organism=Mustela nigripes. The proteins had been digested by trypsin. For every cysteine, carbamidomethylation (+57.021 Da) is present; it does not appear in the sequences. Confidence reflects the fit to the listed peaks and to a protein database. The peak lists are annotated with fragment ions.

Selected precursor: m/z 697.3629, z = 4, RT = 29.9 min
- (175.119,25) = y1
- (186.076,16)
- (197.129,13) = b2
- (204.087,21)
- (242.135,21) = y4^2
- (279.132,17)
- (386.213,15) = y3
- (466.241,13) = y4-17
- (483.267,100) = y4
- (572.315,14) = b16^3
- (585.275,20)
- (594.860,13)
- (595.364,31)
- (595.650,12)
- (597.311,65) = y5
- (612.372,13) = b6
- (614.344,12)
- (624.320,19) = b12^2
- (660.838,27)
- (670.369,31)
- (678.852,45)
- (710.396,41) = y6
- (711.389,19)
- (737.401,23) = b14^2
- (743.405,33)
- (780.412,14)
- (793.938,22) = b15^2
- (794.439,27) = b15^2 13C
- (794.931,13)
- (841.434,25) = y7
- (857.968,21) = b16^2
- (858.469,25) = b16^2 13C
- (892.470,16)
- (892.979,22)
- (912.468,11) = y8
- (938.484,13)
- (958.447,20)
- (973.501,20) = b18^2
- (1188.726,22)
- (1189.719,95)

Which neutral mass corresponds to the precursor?
The value is 2785.422 Da, the product of (m/z − 1.00728) and 4.

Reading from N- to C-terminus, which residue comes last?
Residue: arginine (R).

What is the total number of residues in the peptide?
25 amino acid residues.

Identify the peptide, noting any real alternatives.
VPVSTKPGSCPHILIQCAMLNPPNR
Assignment confidence: 99%

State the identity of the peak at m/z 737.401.
At m/z 737.401: b14^2, corresponding to the first 14 residues (VPVSTKPGSCPHIL), charge 2+.